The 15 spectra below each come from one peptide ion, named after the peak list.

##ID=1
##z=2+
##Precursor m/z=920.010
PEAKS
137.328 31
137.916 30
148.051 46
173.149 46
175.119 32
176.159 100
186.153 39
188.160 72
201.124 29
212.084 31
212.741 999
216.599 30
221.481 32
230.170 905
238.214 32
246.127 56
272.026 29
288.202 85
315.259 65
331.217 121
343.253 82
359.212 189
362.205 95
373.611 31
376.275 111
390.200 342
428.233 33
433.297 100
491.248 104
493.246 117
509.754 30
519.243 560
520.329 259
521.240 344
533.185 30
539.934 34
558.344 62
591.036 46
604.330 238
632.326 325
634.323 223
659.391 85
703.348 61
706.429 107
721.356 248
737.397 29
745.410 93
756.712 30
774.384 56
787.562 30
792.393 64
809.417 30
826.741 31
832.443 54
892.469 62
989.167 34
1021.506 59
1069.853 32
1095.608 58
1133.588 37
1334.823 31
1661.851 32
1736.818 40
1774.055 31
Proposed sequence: (tmt)-EC(cam)IISGMLSVSGK(tmt)
Match confidence: high
Cleavages seen: 9 of 12
Annotation: [(230.170, "cleaved tag"), (519.243, "b2"), (632.326, "b3"), (520.329, "y3"), (604.330, "a3"), (359.212, "b1"), (331.217, "a1"), (376.275, "y1"), (706.429, "y5"), (491.248, "a2"), (433.297, "y2"), (745.410, "b4"), (832.443, "b5"), (1133.588, "b8")]

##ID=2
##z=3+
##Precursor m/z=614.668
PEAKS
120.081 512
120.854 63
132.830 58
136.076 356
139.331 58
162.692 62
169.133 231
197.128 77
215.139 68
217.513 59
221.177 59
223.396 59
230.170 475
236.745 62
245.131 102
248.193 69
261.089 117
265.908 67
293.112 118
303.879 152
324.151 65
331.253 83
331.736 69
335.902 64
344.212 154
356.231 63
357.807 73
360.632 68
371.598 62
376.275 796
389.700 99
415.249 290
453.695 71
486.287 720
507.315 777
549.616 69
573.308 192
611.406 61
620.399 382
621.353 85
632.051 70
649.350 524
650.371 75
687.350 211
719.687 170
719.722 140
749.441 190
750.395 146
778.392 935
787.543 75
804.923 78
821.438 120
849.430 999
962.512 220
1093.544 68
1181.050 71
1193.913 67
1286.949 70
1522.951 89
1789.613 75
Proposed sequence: (tmt)-NAAYEALMELMK(tmt)
Match confidence: high
Cleavages seen: 11 of 11
Annotation: [(849.430, "b6"), (778.392, "b5"), (376.275, "y1"), (507.315, "y2"), (486.287, "b3"), (649.350, "b4"), (230.170, "cleaved tag"), (620.399, "y3"), (136.076, "imm(Y)"), (415.249, "b2"), (962.512, "b7"), (749.441, "y4"), (344.212, "b1"), (750.395, "a5"), (821.438, "a6"), (293.112, "YE internal"), (261.089, "ME internal"), (245.131, "LM internal"), (621.353, "a4"), (1093.544, "b8")]

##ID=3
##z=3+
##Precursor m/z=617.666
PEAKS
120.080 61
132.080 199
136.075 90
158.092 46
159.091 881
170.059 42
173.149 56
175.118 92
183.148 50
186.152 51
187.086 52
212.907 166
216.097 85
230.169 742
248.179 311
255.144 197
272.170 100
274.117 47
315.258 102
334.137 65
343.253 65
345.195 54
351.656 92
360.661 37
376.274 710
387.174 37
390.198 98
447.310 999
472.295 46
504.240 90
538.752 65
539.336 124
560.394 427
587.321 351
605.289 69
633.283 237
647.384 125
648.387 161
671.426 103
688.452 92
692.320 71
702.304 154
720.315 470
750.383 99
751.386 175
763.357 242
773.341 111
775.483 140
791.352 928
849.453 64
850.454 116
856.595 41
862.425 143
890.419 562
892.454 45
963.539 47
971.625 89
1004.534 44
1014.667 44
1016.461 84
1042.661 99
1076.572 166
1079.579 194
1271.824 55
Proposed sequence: (tmt)-C(cam)NESAVWSQLAK(tmt)
Match confidence: high
Cleavages seen: 11 of 11
Annotation: [(447.310, "y2"), (791.352, "b5"), (159.091, "imm(W)"), (230.169, "cleaved tag"), (376.274, "y1"), (890.419, "b6"), (720.315, "b4"), (560.394, "y3"), (763.357, "a5"), (633.283, "b3"), (702.304, "b4-H2O"), (862.425, "a6"), (775.483, "y5"), (773.341, "b5-H2O"), (671.426, "y4-NH3"), (390.198, "b1"), (688.452, "y4"), (504.240, "b2"), (216.097, "SQ internal"), (692.320, "a4"), (605.289, "a3"), (274.117, "WS internal")]

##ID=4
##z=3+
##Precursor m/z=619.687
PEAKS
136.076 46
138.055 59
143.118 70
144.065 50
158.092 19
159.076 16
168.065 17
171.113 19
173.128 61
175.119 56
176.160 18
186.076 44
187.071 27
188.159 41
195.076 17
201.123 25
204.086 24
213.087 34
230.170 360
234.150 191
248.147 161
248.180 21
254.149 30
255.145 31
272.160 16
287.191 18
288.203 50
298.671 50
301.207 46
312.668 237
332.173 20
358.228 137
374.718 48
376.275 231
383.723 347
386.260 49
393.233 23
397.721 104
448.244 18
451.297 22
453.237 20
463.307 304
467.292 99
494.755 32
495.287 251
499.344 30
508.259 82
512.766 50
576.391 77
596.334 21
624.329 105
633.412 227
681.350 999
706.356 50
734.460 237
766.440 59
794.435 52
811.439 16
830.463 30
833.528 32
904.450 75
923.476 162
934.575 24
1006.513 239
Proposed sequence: (tmt)-HEQGLSTALSVEK(tmt)
Match confidence: fairly high
Cleavages seen: 4 of 12
Annotation: [(681.350, "b4"), (230.170, "cleaved tag"), (312.668, "b3++"), (376.275, "y1"), (624.329, "b3"), (397.721, "b5++"), (766.440, "a5"), (794.435, "b5"), (254.149, "ALS-H2O internal"), (596.334, "a3"), (332.173, "b4-H2O++"), (272.160, "ALS internal")]

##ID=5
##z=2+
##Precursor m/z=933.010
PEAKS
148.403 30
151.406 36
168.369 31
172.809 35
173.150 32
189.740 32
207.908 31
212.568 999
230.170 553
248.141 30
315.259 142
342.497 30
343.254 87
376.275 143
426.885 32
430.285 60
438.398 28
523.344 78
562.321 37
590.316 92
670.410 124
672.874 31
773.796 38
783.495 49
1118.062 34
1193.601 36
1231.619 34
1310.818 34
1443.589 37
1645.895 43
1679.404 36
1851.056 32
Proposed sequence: (tmt)-ISC(cam)M(ox)PTFLFFK(tmt)
Match confidence: high
Cleavages seen: 7 of 10
Annotation: [(230.170, "cleaved tag"), (376.275, "y1"), (315.259, "a1"), (670.410, "y3"), (590.316, "b3"), (343.254, "b1"), (523.344, "y2"), (430.285, "b2"), (783.495, "y4"), (562.321, "a3")]

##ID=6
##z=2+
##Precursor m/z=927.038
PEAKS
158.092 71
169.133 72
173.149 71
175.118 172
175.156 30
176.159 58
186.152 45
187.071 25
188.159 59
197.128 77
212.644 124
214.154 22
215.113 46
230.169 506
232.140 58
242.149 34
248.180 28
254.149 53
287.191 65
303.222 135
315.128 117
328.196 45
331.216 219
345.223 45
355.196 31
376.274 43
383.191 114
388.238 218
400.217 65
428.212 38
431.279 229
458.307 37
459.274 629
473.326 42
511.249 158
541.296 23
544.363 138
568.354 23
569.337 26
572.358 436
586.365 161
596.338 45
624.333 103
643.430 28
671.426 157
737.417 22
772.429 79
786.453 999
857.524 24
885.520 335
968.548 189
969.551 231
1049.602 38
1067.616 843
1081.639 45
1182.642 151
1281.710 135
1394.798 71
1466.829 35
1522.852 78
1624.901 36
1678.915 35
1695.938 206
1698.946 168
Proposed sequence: (tmt)-TGAIVDVPVGEQILGR
Match confidence: high
Cleavages seen: 13 of 15
Annotation: [(786.453, "b6"), (1067.616, "y10"), (459.274, "b3"), (230.169, "cleaved tag"), (572.358, "b4"), (885.520, "b7"), (969.551, "y9 isotope"), (431.279, "a3"), (331.216, "b1"), (388.238, "b2"), (968.548, "y9"), (175.118, "y1"), (586.365, "y5"), (511.249, "PVGEQ internal"), (671.426, "b5"), (1182.642, "y11"), (544.363, "a4"), (1281.710, "y12"), (303.222, "a1"), (315.128, "GEQ internal"), (383.191, "PVGE internal"), (624.333, "PVGEQI internal"), (772.429, "y7"), (1522.852, "y15"), (197.128, "VP internal"), (169.133, "VP-CO internal"), (1394.798, "y13"), (158.092, "y1-NH3"), (232.140, "y2"), (254.149, "PVG internal"), (215.113, "y2-NH3"), (1081.639, "b9"), (345.223, "y3"), (328.196, "y3-NH3"), (428.212, "GEQI internal"), (1049.602, "y10-H2O"), (458.307, "y4"), (242.149, "QI internal"), (643.430, "a5"), (569.337, "y5-NH3"), (187.071, "GE internal"), (857.524, "a7"), (214.154, "QI-CO internal")]

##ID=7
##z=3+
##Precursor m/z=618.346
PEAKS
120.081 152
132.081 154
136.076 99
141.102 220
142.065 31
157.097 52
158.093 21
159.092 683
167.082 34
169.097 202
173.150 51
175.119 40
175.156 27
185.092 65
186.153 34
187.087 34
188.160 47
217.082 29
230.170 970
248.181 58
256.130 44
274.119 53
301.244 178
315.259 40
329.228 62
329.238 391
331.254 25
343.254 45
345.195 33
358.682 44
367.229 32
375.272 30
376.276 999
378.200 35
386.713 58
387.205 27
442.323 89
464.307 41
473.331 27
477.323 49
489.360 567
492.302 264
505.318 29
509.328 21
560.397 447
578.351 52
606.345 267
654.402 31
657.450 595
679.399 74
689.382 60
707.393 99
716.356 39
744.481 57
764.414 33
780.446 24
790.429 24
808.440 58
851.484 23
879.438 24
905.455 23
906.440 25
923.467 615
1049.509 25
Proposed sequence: (tmt)-VYNTSDWTPAIK(tmt)
Match confidence: high
Cleavages seen: 8 of 11
Annotation: [(376.276, "y1"), (230.170, "cleaved tag"), (159.092, "imm(W)"), (657.450, "y4"), (489.360, "y2"), (560.397, "y3"), (329.238, "b1"), (606.345, "b3"), (492.302, "b2"), (141.102, "PA-CO internal"), (169.097, "PA internal"), (301.244, "a1"), (707.393, "b4"), (136.076, "imm(Y)"), (679.399, "a4"), (329.228, "y4++"), (689.382, "b4-H2O"), (578.351, "a3"), (464.307, "a2")]

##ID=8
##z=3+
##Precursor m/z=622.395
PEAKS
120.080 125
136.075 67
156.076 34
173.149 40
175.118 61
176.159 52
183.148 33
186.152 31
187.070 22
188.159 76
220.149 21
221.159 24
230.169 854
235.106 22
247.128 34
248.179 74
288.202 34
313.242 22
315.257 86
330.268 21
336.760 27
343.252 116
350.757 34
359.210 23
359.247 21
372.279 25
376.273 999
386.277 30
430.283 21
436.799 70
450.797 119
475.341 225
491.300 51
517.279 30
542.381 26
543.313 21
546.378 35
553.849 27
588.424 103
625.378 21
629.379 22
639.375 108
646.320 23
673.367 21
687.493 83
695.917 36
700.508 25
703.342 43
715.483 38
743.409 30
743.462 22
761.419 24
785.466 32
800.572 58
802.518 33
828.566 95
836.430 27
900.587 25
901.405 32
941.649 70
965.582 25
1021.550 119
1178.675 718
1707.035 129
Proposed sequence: (tmt)-LK(tmt)AEYDVLVK(tmt)
Match confidence: high
Cleavages seen: 9 of 9
Annotation: [(376.273, "y1"), (230.169, "cleaved tag"), (1178.675, "b6"), (475.341, "y2"), (450.797, "b4++"), (343.252, "b1"), (639.375, "b7++"), (588.424, "y3"), (315.257, "a1"), (687.493, "y4"), (136.075, "imm(Y)"), (695.917, "b8++"), (350.757, "b2++"), (802.518, "y5"), (386.277, "b3++"), (965.582, "y6"), (700.508, "b2"), (900.587, "b4"), (359.247, "y1-NH3")]

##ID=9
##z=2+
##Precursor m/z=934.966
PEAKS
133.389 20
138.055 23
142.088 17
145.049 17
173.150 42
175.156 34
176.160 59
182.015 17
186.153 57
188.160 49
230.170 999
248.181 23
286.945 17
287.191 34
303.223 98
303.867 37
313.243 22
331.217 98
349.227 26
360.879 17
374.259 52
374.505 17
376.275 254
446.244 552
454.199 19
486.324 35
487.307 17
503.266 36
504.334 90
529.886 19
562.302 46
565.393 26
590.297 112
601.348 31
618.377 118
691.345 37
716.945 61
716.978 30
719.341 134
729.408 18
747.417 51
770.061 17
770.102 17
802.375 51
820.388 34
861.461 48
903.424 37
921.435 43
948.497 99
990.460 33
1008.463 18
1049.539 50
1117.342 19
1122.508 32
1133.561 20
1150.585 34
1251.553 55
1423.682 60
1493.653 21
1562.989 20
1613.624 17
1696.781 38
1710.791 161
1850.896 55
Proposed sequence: (tmt)-TDGSETTSNENQK(tmt)
Match confidence: high
Cleavages seen: 12 of 12
Annotation: [(230.170, "cleaved tag"), (446.244, "b2"), (376.275, "y1"), (719.341, "b5"), (618.377, "y3"), (590.297, "b4"), (948.497, "y6"), (303.223, "a1"), (331.217, "b1"), (504.334, "y2"), (1423.682, "y11"), (1251.553, "b10"), (802.375, "b6-H2O"), (747.417, "y4"), (1049.539, "y7"), (861.461, "y5"), (562.302, "a4"), (921.435, "b7"), (691.345, "a5"), (903.424, "b7-H2O"), (503.266, "b3"), (486.324, "y2-H2O"), (820.388, "b6"), (1150.585, "y8"), (990.460, "b8-H2O"), (1122.508, "b9"), (601.348, "y3-NH3"), (1493.653, "b12"), (1133.561, "y8-NH3"), (1008.463, "b8"), (729.408, "y4-H2O"), (487.307, "y2-NH3")]

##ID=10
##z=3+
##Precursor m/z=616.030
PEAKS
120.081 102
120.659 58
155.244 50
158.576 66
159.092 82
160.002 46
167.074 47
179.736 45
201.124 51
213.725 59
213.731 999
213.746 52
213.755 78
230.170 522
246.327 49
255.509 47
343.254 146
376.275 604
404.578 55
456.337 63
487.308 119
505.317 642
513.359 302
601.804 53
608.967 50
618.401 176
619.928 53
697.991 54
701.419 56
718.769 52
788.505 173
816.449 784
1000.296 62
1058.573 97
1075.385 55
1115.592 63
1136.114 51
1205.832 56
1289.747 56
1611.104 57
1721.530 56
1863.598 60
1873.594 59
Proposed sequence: (tmt)-LLGMGDIEGLIEK(tmt)
Match confidence: high
Cleavages seen: 10 of 12
Annotation: [(816.449, "b6"), (505.317, "y2"), (376.275, "y1"), (230.170, "cleaved tag"), (513.359, "b3"), (618.401, "y3"), (788.505, "y5"), (343.254, "b1"), (487.308, "y2-H2O"), (1058.573, "b8"), (456.337, "b2"), (1115.592, "b9"), (701.419, "b5")]

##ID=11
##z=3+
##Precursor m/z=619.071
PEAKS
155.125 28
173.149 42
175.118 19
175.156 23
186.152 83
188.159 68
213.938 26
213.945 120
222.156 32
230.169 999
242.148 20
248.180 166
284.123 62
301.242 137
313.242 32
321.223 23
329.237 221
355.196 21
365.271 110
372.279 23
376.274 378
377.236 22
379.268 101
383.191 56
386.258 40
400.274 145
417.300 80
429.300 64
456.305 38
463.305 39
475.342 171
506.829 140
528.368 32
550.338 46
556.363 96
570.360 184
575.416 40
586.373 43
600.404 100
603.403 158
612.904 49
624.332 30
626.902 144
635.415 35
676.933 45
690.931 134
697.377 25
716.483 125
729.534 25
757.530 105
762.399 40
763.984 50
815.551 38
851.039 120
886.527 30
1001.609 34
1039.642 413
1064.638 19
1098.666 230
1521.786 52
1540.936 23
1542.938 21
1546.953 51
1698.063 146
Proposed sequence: (tmt)-IAK(tmt)PGDVLQVK(tmt)
Match confidence: high
Cleavages seen: 5 of 10
Annotation: [(230.169, "cleaved tag"), (376.274, "y1"), (570.360, "b7++"), (475.342, "y2"), (603.403, "y3"), (626.902, "b8++"), (690.931, "b9++"), (716.483, "y4"), (586.373, "y3-NH3"), (815.551, "y5")]

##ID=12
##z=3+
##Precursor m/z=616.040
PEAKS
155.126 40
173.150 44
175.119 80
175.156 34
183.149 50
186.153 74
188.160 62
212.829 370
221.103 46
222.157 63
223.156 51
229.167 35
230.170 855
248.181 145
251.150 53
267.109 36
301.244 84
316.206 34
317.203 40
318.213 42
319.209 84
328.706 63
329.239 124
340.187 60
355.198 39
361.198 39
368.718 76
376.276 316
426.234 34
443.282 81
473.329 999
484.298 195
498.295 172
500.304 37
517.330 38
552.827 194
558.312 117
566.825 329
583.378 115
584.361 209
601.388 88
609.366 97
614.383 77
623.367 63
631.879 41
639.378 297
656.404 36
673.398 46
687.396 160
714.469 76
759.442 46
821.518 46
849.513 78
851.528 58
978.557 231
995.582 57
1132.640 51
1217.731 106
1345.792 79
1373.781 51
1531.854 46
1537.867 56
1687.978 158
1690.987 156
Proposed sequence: (tmt)-VNGRPLEHIQPK(tmt)
Match confidence: high
Cleavages seen: 9 of 11
Annotation: [(473.329, "y2"), (230.170, "cleaved tag"), (566.825, "b8++"), (376.276, "y1"), (639.378, "b4-NH3"), (978.557, "b7-NH3"), (584.361, "y3-NH3"), (498.295, "b7++"), (687.396, "b10++"), (329.239, "b1"), (558.312, "b8-NH3++"), (583.378, "y3-H2O"), (601.388, "y3"), (301.244, "a1"), (443.282, "b2"), (1345.792, "a10"), (849.513, "b6-NH3"), (368.718, "b5-NH3++"), (714.469, "y4"), (328.706, "b4++"), (623.367, "b9++"), (340.187, "PLE internal"), (851.528, "y5"), (995.582, "b7"), (251.150, "HI internal"), (1132.640, "b8"), (1373.781, "b10"), (223.156, "HI-CO internal"), (759.442, "y11++"), (500.304, "b3"), (656.404, "b4"), (267.109, "EH internal")]

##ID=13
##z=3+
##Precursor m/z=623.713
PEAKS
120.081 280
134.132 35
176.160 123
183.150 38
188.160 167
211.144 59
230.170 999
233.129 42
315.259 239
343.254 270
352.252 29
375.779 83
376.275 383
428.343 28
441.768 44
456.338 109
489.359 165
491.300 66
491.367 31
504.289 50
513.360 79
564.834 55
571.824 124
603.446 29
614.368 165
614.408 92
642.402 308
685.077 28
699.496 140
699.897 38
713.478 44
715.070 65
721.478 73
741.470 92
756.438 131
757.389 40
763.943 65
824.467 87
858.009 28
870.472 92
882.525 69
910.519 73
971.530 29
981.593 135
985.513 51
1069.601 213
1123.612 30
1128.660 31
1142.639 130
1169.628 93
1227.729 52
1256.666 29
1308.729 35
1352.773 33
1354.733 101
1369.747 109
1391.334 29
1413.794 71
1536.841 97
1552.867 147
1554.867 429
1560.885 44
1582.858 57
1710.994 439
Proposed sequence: (tmt)-LGEIVK(tmt)VGRHM(ox)R
Match confidence: fairly high
Cleavages seen: 3 of 11
Annotation: [(230.170, "cleaved tag"), (642.402, "b4"), (343.254, "b1"), (315.259, "a1"), (614.368, "y8++"), (614.408, "a4"), (741.470, "b5"), (763.943, "y11++"), (564.834, "y7++"), (1227.729, "y8"), (713.478, "a5"), (1128.660, "y7")]

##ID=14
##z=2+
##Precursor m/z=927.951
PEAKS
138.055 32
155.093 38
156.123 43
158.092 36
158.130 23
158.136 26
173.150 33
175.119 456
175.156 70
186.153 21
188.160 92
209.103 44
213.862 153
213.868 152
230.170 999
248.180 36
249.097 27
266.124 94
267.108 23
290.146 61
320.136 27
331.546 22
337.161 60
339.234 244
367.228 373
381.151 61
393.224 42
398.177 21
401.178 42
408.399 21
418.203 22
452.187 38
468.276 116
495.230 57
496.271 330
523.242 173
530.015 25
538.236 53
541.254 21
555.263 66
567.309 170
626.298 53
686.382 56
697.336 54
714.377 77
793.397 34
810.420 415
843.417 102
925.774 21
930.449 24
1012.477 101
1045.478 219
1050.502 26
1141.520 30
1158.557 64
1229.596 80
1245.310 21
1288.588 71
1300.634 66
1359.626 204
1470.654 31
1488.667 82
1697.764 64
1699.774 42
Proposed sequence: (tmt)-HEAFESDLAAHQDR
Match confidence: high
Cleavages seen: 13 of 13
Annotation: [(230.170, "cleaved tag"), (175.119, "y1"), (810.420, "y7"), (367.228, "b1"), (496.271, "b2"), (339.234, "a1"), (1045.478, "b7"), (1359.626, "y12"), (523.242, "b7++"), (567.309, "b3"), (468.276, "a2"), (843.417, "b5"), (1012.477, "y9"), (266.124, "HQ internal"), (1488.667, "y13"), (1229.596, "b9"), (714.377, "b4"), (1288.588, "y11"), (555.263, "y4"), (1300.634, "b10"), (1158.557, "b8"), (381.151, "HQD internal"), (290.146, "y2"), (337.161, "AHQ internal"), (686.382, "a4"), (697.336, "y6"), (538.236, "y4-NH3"), (626.298, "y5"), (209.103, "AH internal"), (401.178, "y3-NH3"), (393.224, "LAAH internal"), (452.187, "AHQD internal"), (158.092, "y1-NH3"), (793.397, "y7-NH3"), (1470.654, "y13-H2O"), (1141.520, "y10"), (930.449, "b6"), (418.203, "y3")]

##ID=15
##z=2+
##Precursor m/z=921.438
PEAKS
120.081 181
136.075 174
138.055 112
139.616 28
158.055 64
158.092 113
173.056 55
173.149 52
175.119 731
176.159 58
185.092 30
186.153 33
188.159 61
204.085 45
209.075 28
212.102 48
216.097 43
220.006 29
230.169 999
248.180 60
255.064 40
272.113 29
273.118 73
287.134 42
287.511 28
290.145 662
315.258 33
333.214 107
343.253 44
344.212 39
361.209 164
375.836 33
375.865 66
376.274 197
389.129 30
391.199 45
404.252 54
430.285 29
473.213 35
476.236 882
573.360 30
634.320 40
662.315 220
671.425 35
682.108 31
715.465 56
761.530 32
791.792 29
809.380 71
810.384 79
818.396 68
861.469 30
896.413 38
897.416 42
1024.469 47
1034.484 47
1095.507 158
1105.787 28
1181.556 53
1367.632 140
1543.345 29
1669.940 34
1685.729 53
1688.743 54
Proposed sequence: (tmt)-MDWFSQAIAASDDR
Match confidence: high
Cleavages seen: 9 of 13
Annotation: [(230.169, "cleaved tag"), (476.236, "b2"), (175.119, "y1"), (290.145, "y2"), (662.315, "b3"), (120.081, "imm(F)"), (361.209, "b1"), (1095.507, "b7"), (158.092, "y1-NH3"), (333.214, "a1"), (273.118, "y2-NH3"), (809.380, "b4"), (818.396, "y8"), (1024.469, "b6"), (216.097, "SQ internal"), (287.134, "SQA internal"), (897.416, "b5 isotope"), (634.320, "a3"), (896.413, "b5"), (389.129, "ASDD internal")]

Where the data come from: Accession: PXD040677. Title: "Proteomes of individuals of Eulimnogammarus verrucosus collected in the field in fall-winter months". Sample details: organism: Eulimnogammarus verrucosus; material: whole body; setting: lake littoral, field collected. For digestion, trypsin was used. MS used: Q Exactive HF. Fragments with a clear isotope pattern were recalculated as singly charged ions.